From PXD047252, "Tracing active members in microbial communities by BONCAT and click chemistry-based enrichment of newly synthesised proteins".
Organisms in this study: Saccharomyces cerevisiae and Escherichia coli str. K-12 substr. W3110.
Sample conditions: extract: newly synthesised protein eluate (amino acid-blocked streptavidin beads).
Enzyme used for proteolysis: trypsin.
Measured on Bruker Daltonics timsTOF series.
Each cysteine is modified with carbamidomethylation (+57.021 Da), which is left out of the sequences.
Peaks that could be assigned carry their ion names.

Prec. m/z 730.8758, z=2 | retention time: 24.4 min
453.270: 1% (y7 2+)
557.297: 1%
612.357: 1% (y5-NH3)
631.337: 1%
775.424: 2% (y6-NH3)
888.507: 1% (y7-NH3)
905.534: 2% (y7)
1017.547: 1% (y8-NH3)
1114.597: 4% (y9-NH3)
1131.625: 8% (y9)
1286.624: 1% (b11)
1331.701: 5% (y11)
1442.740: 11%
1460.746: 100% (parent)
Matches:
1) EAEPEIYNAIRR (fairly high, 90%)
Precursor mass error: -3.3 ppm; Backbone bonds with an ion: 4 of 11